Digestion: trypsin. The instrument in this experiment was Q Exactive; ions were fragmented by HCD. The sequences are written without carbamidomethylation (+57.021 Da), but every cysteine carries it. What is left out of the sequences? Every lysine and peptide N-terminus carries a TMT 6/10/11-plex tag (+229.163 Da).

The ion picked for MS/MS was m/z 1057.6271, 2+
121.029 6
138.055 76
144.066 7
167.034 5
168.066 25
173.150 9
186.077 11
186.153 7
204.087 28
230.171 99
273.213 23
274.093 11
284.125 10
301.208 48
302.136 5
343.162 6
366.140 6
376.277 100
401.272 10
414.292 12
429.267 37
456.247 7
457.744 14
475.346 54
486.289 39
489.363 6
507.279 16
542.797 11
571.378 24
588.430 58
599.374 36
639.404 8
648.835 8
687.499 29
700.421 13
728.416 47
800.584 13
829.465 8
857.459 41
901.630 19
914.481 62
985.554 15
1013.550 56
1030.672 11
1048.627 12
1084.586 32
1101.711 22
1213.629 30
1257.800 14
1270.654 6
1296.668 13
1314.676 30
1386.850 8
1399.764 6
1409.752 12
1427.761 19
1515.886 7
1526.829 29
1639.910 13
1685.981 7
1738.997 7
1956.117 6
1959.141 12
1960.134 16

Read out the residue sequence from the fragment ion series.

Precursor (2+) at m/z 1057.6271: neutral mass 2113.240 Da.

Reading from the C-terminal end, the y series starts at water plus a proton (19.018):
y1 376.277: +357.259 = K(+229.16)
y2 475.346: +99.069 = V
y3 588.430: +113.084 = L/I
y4 687.499: +99.069 = V
y5 800.584: +113.085 = L/I
y6 901.630: +101.046 = T
y7 1030.672: +129.042 = E
y8 1101.711: +71.039 = A
y 1257.800: +156.089 = tentatively R, or G + V, order unknown
y 1386.850: +129.050 = E
y 1515.886: +129.036 = E
y 1685.981: +170.095 = tentatively A + V, or G + L/I, order unknown
Last y ion to MH+: 428.27 = tentatively A + Q, after taking off the terminal +229.16, order unknown

b ladder (N-terminus first), start = proton (1.007):
b1 301.208: +300.201 = A with the terminal +229.16
b2 429.267: +128.059 = Q
b3 486.289: +57.022 = G
b4 599.374: +113.085 = L/I
b5 728.416: +129.042 = E
b6 857.459: +129.043 = E
b7 914.481: +57.022 = G
b8 1013.550: +99.069 = V
b9 1084.586: +71.036 = A
b10 1213.629: +129.043 = E
b11 1314.676: +101.047 = T
b12 1427.761: +113.085 = L/I
b13 1526.829: +99.068 = V
b14 1639.910: +113.081 = L/I
b15 1738.997: +99.087 = V
Last b -> MH+ - H2O (whole peptide): 357.24 = K(+229.16)

This spectrum was matched to AQGLEEGVAETLVLVK, which has a computed mass of 2113.240 Da. Telling L from I takes more than these masses.

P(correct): 99%
What each peak is:
cleaved tag	230.171
a1	273.213
internal AET-H2O	284.125
b1	301.208
internal AET	302.136
y1	376.277
a2	401.272
b2	429.267
y2	475.346
b3	486.289
a4	571.378
y3	588.430
b4	599.374
y4	687.499
a5	700.421
b5	728.416
y5	800.584
a6	829.465
b6	857.459
y6	901.630
b7	914.481
a8	985.554
b8	1013.550
y7	1030.672
prec-H2O++	1048.627
b9	1084.586
y8	1101.711
b10	1213.629
y10	1257.800
b11-H2O	1296.668
b11	1314.676
y11	1386.850
a12	1399.764
b12-H2O	1409.752
b12	1427.761
y12	1515.886
b13	1526.829
b14	1639.910
y14	1685.981
b15	1738.997